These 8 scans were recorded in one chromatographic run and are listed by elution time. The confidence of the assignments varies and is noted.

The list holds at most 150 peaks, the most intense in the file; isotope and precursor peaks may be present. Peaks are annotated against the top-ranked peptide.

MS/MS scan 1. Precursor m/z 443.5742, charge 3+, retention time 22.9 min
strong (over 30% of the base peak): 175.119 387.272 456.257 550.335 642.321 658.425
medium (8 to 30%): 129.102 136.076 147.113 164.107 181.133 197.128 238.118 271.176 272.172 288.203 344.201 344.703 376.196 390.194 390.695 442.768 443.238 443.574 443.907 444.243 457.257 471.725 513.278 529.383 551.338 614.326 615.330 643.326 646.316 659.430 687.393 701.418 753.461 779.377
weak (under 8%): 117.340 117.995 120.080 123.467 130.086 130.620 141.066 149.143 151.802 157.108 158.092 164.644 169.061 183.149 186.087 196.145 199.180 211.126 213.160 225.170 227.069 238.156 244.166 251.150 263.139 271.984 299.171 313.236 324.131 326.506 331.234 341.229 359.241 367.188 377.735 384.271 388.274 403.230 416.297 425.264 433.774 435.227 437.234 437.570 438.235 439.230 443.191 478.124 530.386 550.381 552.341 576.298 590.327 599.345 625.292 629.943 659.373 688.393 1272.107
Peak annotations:
  175.119 y1 +R
  288.203 y2 +I
  387.272 y3 +V
  550.335 y4 +Y
  687.393 y5 +H
  344.201 y5(2+)
  437.234 y7(2+) +GE
  341.229 b3 +RIA
  456.257 b4 +N(+0.98)
  513.278 b5 +G
  642.321 b6 +E
  779.377 b7 +H
  390.194 b7(2+)
  471.725 b8(2+) +Y
  157.108 y1-18
  158.092 y1-17
  271.176 y2-17
  439.230 b4-17
  625.292 b6-17
  313.236 a3
  614.326 a6
  443.574 p(3+)
  213.160 internal VI
  263.139 internal YV
  324.131 internal GEH
  136.076 Imm-Y
  344.703 y5(2+) iso1
  388.274 y3 iso1
  390.695 b7(2+) iso1
  443.907 p(3+) iso1
  444.243 p(3+) iso2
  457.257 b4 iso1
  551.338 y4 iso1
  552.341 y4 iso2
  615.330 a6 iso1
  643.326 b6 iso1
  688.393 y5 iso1
Peptide call: RIAN(+0.98)GEHYVIR
Estimated probability: 0.90
Organism: Flavobacterium johnsoniae

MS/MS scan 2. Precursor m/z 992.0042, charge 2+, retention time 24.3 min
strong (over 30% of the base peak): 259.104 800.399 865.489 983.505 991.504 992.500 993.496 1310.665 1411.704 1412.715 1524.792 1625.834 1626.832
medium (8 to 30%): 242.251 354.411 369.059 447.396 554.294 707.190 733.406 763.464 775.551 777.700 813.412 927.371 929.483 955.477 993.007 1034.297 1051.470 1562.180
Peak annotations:
  733.406 y6
  1310.665 y11
  1411.704 y12 +T
  1524.792 y13 +I
  1625.834 y14 +T
  813.412 y14(2+)
  259.104 b3 +GSN
  554.294 b6-18
  983.505 p-17(2+)
  1412.715 y12 iso1
  1626.832 y14 iso1
Peptide call: GSNVTITGNYKDTEN(+0.98)KLK
Estimated probability: 0.75
Could also be: something else (0.25)

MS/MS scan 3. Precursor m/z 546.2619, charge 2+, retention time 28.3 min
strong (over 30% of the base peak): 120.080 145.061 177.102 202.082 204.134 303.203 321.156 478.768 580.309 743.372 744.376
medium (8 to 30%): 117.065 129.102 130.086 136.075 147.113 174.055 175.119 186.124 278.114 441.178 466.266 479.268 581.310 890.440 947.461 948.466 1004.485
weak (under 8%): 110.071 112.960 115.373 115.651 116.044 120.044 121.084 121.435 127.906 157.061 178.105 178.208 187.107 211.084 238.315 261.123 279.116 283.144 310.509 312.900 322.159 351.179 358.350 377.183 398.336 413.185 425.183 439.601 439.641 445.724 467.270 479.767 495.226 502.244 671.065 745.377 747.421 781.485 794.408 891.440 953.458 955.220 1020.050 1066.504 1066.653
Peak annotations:
  147.113 y1 +K
  204.134 y2 +G
  303.203 y3 +V
  466.266 y4 +Y
  580.309 y5 +N
  743.372 y6 +Y
  890.440 y7 +F
  445.724 y7(2+)
  947.461 y8 +G
  1004.485 y9 +G
  145.061 b2 +SG
  202.082 b3 +G
  129.102 y1-18
  130.086 y1-17
  186.124 y2-18
  187.107 y2-17
  117.065 a2
  278.114 internal YN
  377.183 internal NYV
  425.183 internal FYN
  441.178 internal YNY
  120.080 Imm-F
  136.075 Imm-Y
  121.084 Imm-F iso1
  279.116 internal YN iso1
  467.270 y4 iso1
  581.310 y5 iso1
  744.376 y6 iso1
  745.377 y6 iso2
  891.440 y7 iso1
  948.466 y8 iso1
Peptide call: SGGFYNYVGK
Estimated probability: 0.99
Organism: Flavobacterium johnsoniae

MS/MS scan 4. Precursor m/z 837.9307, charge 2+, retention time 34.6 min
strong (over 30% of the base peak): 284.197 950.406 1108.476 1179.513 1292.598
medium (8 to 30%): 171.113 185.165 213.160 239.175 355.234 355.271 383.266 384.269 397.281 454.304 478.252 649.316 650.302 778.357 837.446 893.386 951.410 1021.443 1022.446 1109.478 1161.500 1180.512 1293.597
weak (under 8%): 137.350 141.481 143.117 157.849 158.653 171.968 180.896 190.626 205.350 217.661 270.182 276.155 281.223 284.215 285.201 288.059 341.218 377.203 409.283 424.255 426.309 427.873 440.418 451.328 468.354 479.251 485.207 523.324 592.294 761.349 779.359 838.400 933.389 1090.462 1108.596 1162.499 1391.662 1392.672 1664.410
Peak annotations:
  276.155 y2 +EK
  377.203 y3 +T
  478.252 y4 +T
  592.294 y5 +N
  649.316 y6 +G
  778.357 y7 +E
  893.386 y8 +N(+0.98)
  950.406 y9 +G
  1021.443 y10 +A
  1108.476 y11 +S
  1179.513 y12 +A
  1292.598 y13 +L
  1391.662 y14 +V
  171.113 b2 +GI
  284.197 b3 +L
  383.266 b4 +V
  1090.462 y11-18
  1161.500 y12-18
  143.117 a2
  355.271 a4
  185.165 internal LV-28
  213.160 internal LV
  397.281 internal LVLA
  285.201 b3 iso1
  384.269 b4 iso1
  479.251 y4 iso1
  779.359 y7 iso1
  951.410 y9 iso1
  1022.446 y10 iso1
  1109.478 y11 iso1
  1162.499 y12-18 iso1
  1180.512 y12 iso1
  1293.597 y13 iso1
  1392.672 y14 iso1
Peptide call: GILVLASAGN(+0.98)EGNTTEK
Estimated probability: 0.99
Organism: Flavobacterium johnsoniae

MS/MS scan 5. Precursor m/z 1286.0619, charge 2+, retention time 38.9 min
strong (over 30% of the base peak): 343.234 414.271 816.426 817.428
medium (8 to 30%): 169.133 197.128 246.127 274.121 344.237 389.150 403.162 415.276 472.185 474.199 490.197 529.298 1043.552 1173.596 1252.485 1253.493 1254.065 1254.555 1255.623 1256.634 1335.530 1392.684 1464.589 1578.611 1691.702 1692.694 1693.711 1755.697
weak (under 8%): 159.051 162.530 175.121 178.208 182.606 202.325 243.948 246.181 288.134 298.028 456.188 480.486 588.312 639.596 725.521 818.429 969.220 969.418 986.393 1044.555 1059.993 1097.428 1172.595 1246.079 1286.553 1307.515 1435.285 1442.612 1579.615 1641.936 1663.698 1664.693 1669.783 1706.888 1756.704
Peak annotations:
  246.181 y2 +VK
  343.234 y3 +P
  414.271 y4 +A
  529.298 y5 +D
  816.426 y7 +PW(+3.99)
  1043.552 y10 +GGI
  1172.595 y11 +E
  274.121 b2 +C(+57.02)L
  389.150 b3 +D
  490.197 b4 +T
  986.393 b8
  1252.485 b10 +EH
  1755.697 b15
  1392.684 y13-64
  472.185 b4-18
  1097.428 b9-18
  1335.530 b11-64
  1578.611 b14-64
  1691.702 b15-64
  246.127 a2
  1254.065 p-64(2+)
  169.133 internal PV-28
  197.128 internal PV
  288.134 internal PW(+3.99)
  403.162 internal PW(+3.99)D
  474.199 internal PW(+3.99)DA
  344.237 y3 iso1
  415.276 y4 iso1
  817.428 y7 iso1
  818.429 y7 iso2
  1044.555 y10 iso1
  1253.493 b10 iso1
  1579.615 b14-64 iso1
  1692.694 b15-64 iso1
  1693.711 b15-64 iso2
  1756.704 b15 iso1
Peptide call: C(+57.02)LDTYADFEHM(+15.99)EGGIPW(+3.99)DAPVK
Estimated probability: 0.85
Could also be: something else (0.15)
Organism: Flavobacterium johnsoniae

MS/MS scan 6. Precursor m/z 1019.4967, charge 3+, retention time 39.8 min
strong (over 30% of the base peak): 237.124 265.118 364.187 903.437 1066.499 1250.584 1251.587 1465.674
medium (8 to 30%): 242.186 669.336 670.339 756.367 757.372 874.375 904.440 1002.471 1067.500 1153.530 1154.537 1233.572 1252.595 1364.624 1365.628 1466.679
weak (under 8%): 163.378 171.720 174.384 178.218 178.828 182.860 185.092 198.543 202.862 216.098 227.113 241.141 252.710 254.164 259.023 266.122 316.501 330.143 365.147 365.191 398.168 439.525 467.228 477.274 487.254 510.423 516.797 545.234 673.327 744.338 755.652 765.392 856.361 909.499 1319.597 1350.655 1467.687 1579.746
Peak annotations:
  669.336 y5
  756.367 y6 +S
  903.437 y7 +F
  1066.499 y8 +Y
  1153.530 y9 +S
  1250.584 y10 +P
  1364.624 y11 +N
  1465.674 y12 +T
  265.118 b2 +TY
  364.187 b3 +V
  477.274 b4 +L
  237.124 a2
  185.092 internal PS
  216.098 internal SQ
  242.186 internal LK
  330.143 internal GGSQ
  398.168 internal SYF
  545.234 internal PGDQF
  266.122 b2 iso1
  365.191 b3 iso1
  670.339 y5 iso1
  757.372 y6 iso1
  904.440 y7 iso1
  1067.500 y8 iso1
  1154.537 y9 iso1
  1251.587 y10 iso1
  1252.595 y10 iso2
  1365.628 y11 iso1
  1466.679 y12 iso1
  1467.687 y12 iso2
Peptide call: TYVLKPGDQFGGSQITNPSYFSPAYYR
Estimated probability: 0.90
Organism: Flavobacterium johnsoniae

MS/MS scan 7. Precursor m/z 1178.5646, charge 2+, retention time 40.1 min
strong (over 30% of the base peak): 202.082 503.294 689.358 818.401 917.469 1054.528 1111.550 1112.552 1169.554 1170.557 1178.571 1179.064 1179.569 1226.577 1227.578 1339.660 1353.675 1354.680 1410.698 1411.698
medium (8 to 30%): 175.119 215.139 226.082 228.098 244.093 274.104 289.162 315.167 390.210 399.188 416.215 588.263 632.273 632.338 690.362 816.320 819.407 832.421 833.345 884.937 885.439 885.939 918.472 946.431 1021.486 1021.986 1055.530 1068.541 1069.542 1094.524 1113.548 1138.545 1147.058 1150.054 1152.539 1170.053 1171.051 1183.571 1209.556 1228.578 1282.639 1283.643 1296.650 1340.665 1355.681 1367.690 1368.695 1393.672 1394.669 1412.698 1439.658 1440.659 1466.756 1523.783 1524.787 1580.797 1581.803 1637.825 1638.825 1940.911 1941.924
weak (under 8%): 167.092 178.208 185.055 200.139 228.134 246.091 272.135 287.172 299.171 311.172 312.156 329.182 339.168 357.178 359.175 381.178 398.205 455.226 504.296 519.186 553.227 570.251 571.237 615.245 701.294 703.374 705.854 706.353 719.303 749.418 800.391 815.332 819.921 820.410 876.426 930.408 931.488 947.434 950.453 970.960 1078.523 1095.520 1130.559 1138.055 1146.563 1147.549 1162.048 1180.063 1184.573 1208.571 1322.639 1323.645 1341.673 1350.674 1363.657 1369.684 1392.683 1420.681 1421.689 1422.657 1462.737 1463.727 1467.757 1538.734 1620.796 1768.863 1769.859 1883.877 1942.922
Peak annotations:
  175.119 y1 +R
  289.162 y2 +N
  390.210 y3 +T
  503.294 y4 +L
  632.338 y5 +E
  689.358 y6 +G
  818.401 y7 +E
  917.469 y8 +V
  1111.550 y9 +H(+57.02)
  1226.577 y10 +D
  1339.660 y11 +I
  1410.698 y12 +A
  705.854 y12(2+)
  1523.783 y13 +I
  1637.825 y14 +N
  1768.863 y15 +M
  884.937 y15(2+)
  1883.877 y16 +D
  1940.911 y17 +G
  970.960 y17(2+)
  1021.486 y18(2+) +T
  202.082 b2 +SN
  315.167 b3 +I
  416.215 b4 +T
  588.263 b6 +GD
  719.303 b7 +M
  833.345 b8 +N
  946.431 b9 +I
  1130.559 b11 +AI
  1439.658 b13 +DH(+57.02)
  1538.734 b14 +V
  272.135 y2-17
  800.391 y7-18
  1094.524 y9-17
  1208.571 y10-18
  1209.556 y10-17
  1322.639 y11-17
  1392.683 y12-18
  1393.672 y12-17
  1620.796 y14-17
  876.426 y15-17(2+)
  185.055 b2-17
  398.205 b4-18
  399.188 b4-17
  455.226 b5-18
  570.251 b6-18
  571.237 b6-17
  701.294 b7-18
  815.332 b8-18
  816.320 b8-17
  287.172 a3
  1169.554 p-18(2+)
  1178.571 p(2+)
  200.139 internal NI-28
  215.139 internal IT
  228.134 internal NI
  246.091 internal MN
  274.104 internal TGD
  299.171 internal NIA
  311.172 internal NIT-18
  329.182 internal NIT
  359.175 internal MNI
  504.296 y4 iso1
  690.362 y6 iso1
  706.353 y12(2+) iso1
  819.407 y7 iso1
  820.410 y7 iso2
  885.439 y15(2+) iso1
  885.939 y15(2+) iso2
  918.472 y8 iso1
  947.434 b9 iso1
  1021.986 y18(2+) iso1
  1095.520 y9-17 iso1
  1112.552 y9 iso1
  1113.548 y9 iso2
  1170.053 p-18(2+) iso1
  1170.557 p-18(2+) iso2
  1171.051 p-18(2+) iso3
  1179.064 p(2+) iso1
  1179.569 p(2+) iso2
  1180.063 p(2+) iso3
  1227.578 y10 iso1
  1228.578 y10 iso2
  1323.645 y11-17 iso1
  1340.665 y11 iso1
  1341.673 y11 iso2
  1394.669 y12-17 iso1
  1411.698 y12 iso1
  1412.698 y12 iso2
  1440.659 b13 iso1
  1524.787 y13 iso1
  1638.825 y14 iso1
  1769.859 y15 iso1
  1941.924 y17 iso1
  1942.922 y17 iso2
Peptide call: SNITGDMNIAIDH(+57.02)VEGELTNR
Estimated probability: 0.75
Could also be: something else (0.25)

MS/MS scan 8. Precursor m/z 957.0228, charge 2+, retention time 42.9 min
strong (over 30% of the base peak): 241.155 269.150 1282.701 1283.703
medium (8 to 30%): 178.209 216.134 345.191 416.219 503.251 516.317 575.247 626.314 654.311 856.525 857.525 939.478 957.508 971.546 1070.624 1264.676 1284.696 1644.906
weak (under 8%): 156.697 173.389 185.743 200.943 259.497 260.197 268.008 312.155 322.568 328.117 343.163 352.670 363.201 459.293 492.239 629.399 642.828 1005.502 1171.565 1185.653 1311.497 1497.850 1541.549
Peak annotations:
  260.197 y2 +LK
  459.293 y5 +GAA
  516.317 y6 +G
  629.399 y7 +I
  856.525 y10 +GGL
  971.546 y11 +D
  1070.624 y12 +V
  1185.653 y13 +D
  1282.701 y14 +P
  1644.906 y17 +FSK
  269.150 b2 +(+26.02)-EI
  416.219 b3 +F
  503.251 b4 +S
  1171.565 b11
  642.828 b12(2+) +L
  241.155 a2
  216.134 internal SK
  312.155 internal PDV
  343.163 internal DGGL
  345.191 internal FSK-18
  363.201 internal FSK
  857.525 y10 iso1
  1283.703 y14 iso1
  1284.696 y14 iso2
Peptide call: (+26.02)-EIFSKPDVDGGLIGGAALK
Estimated probability: 0.90
Organism: Flavobacterium johnsoniae

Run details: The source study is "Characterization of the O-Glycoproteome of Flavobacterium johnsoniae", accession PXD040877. Sample from Flavobacterium johnsoniae UW101. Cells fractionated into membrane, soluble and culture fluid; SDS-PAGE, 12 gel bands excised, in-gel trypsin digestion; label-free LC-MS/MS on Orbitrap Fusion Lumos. The sample: strain: UW101; extract: SDS-PAGE gel bands, trypsin digest. Cleaved with trypsin. The peptides were measured on Orbitrap Fusion Lumos.